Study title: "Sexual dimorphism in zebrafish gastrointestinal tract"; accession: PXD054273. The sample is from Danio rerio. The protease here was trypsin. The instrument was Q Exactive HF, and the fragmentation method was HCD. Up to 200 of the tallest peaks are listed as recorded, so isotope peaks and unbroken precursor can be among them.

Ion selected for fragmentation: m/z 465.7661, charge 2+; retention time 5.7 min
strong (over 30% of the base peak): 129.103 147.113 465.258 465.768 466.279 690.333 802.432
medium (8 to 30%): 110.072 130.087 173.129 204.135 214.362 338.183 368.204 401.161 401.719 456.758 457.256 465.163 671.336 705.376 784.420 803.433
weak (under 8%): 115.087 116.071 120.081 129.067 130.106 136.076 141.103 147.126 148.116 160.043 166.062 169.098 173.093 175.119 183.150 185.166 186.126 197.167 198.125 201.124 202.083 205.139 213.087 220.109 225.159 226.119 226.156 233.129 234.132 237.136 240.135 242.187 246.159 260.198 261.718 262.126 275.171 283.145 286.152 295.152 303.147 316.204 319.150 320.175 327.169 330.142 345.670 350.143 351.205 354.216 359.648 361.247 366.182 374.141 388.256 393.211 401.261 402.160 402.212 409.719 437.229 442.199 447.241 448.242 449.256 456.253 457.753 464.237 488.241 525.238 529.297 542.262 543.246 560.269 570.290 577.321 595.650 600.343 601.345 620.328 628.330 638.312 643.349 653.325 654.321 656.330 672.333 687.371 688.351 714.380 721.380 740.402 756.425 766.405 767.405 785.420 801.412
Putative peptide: KPQSETLK
Probability correct: 0.99
Modified residues: none | Error: -0.6 ppm | Matched intensity: 52% | Bonds covered: 6 of 7 | Protein's organism: Danio rerio
Fragment assignments:
y1+	147.113
y2+	260.198
y3+	361.247
y5+	577.321
y6+	705.376
y7+	802.432
y7++	401.719
b2+	226.156
b3+	354.216
b5+	570.290
b6+	671.336
b7+	784.420
y1-H2O+	129.103
y1-NH3+	130.087
y2-H2O+	242.187
y4-NH3++	237.136
y6-H2O+	687.371
y6-NH3+	688.351
y7-NH3++	393.211
b6-H2O+	653.325
b6-H2O++	327.169
b7-H2O+	766.405
a7+	756.425
precursor-H2O++	456.758
precursor-NH3++	457.256
precursor++	465.768
int PQSET	543.246
int PQSETL	656.330
y1-H2O+ iso1	130.106
y1+ iso1	148.116
b6+ iso1	672.333
b7-H2O+ iso1	767.405
b7+ iso1	785.420
y7+ iso1	803.433